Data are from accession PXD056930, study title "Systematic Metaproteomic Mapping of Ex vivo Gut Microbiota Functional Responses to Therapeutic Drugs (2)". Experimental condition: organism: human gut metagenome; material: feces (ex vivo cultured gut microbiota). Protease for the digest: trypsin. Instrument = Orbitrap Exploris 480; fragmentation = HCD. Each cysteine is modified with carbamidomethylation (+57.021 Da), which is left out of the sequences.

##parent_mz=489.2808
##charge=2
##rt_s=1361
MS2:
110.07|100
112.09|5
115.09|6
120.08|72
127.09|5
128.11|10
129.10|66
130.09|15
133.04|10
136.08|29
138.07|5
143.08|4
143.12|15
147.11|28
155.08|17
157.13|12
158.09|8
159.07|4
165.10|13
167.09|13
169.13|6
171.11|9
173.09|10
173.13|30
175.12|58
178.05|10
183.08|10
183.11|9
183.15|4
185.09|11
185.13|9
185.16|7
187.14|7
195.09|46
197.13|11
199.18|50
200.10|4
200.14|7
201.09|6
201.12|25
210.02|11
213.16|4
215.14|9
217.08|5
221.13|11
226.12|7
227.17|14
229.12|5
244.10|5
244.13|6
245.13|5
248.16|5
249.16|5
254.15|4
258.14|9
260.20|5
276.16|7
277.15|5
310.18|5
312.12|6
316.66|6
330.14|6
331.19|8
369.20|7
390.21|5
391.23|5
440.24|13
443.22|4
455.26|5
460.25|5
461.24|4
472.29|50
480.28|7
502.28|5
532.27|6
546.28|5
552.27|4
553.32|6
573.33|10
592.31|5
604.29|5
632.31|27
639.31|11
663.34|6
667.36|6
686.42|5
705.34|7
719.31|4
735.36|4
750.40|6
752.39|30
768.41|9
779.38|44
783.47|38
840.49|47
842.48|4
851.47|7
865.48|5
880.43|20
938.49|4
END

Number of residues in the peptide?
9 residues long.

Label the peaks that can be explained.
110.07 Imm-H, 175.12 y1, 840.49 y8, 195.09 b2, 783.47 y7, 167.09 a2, 573.33 y5, 158.09 y1-NH3, 480.28 p-H2O++, 686.42 y6, 112.09 Imm-R-NH3

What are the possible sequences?
HGPLALVDR 0.99
Another precursor seems to contribute: EAEAQGLTNLAGHR (3+), giving 201.09 b2, 369.20 y3, 440.24 y4, 667.36 y6, 768.41 y7